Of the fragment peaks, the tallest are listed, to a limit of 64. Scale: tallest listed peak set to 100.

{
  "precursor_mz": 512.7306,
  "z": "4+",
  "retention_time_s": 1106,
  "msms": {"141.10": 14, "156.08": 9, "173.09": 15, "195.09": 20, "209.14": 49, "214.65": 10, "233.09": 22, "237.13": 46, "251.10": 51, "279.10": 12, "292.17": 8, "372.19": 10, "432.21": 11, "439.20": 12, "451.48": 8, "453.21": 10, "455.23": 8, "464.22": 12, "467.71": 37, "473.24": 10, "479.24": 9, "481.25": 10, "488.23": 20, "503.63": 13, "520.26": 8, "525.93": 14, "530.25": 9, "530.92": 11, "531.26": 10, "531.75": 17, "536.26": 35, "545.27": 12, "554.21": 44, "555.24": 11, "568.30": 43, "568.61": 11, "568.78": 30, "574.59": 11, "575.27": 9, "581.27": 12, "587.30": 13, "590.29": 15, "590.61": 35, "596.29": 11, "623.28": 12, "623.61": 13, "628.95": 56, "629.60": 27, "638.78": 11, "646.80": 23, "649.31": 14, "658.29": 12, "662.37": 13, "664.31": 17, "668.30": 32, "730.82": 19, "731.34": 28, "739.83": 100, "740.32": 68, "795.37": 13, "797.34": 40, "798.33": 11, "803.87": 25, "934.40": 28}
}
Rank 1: YDYKGETEKHESQRDY 0.99
Calculated mass: 2046.8919 Da
Precursor mass error: +0.7 ppm
Intensity explained: 42%
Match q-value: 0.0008
Protein: Hematopoietic lineage cell-specific protein (HCLS1, P14317)
Neutral mass: 2046.893 Da
Residues the ladder does not order: G5-E6, T7-E8, R14-Y16
Peak assignments:
a2 251.10
b2 279.10
internal YK 292.17
y3 453.21
y7++ 467.71
internal ETEK 488.23
y8++ 531.75
y13+++ 536.26
y4 581.27
y14+++ 590.61
y15+++ 628.95
y10++ 646.80
y5 668.30
y12-H2O++ 730.82
y12++ 739.83
y13-NH3++ 795.37
y6 797.34
y13++ 803.87
y7 934.40

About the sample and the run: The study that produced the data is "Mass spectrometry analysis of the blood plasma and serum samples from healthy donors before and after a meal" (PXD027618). The material is from Homo sapiens. The peptides were not produced by a protease digestion step. Instrument | Q Exactive HF.